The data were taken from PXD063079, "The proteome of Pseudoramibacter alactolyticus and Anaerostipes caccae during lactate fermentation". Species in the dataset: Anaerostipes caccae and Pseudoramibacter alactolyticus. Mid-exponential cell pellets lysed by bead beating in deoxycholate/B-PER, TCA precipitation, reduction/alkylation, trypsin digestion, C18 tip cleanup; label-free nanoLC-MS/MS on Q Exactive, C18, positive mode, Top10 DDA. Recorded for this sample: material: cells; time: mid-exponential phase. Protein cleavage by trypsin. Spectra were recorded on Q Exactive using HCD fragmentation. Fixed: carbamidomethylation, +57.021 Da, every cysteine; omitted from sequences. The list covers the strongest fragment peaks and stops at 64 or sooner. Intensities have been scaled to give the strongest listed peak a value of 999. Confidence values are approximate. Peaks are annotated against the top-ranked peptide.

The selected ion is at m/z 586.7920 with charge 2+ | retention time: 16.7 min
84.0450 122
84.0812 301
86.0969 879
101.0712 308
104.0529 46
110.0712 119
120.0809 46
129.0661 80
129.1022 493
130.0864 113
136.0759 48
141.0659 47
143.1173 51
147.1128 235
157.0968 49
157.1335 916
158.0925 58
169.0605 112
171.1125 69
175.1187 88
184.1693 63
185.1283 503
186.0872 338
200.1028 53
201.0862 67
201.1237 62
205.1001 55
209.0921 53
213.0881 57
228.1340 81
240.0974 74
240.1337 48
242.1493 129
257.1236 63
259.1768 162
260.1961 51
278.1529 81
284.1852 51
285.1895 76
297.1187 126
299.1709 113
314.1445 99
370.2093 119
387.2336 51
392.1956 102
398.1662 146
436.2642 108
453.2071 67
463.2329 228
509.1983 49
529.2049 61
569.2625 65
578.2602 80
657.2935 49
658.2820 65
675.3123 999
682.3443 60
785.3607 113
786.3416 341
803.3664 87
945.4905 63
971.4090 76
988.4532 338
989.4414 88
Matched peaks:
147.1128 y1
278.1529 y2
392.1956 y3
463.2329 y4
578.2602 y5
675.3123 y6
803.3664 y7
988.4532 y9
185.1283 b2
242.1493 b3
370.2093 b4
129.1022 y1-H2O
130.0864 y1-NH3
658.2820 y6-NH3
785.3607 y7-H2O
786.3416 y7-NH3
157.1335 a2
143.1173 internal LG-CO
158.0925 internal GQ-CO
171.1125 internal LG
186.0872 internal GQ
213.0881 internal PD
257.1236 internal QQ
299.1709 internal LGQ
314.1445 internal GQQ
398.1662 internal PDAN
529.2049 internal PDANM
84.0450 immonium Q-NH3
84.0812 immonium K-NH3
86.0969 immonium L/I
101.0712 immonium Q
104.0529 immonium M
Possible identities:
1) ALGQQPDANMK (confident)
Theoretical neutral mass: 1171.5656 Da
Mass error: +3.3 ppm
Share of listed intensity explained: 77%
Bond coverage: 9 of 10
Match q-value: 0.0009
Neutral mass: 1171.569 Da
Order not shown by the fragments: A1-L2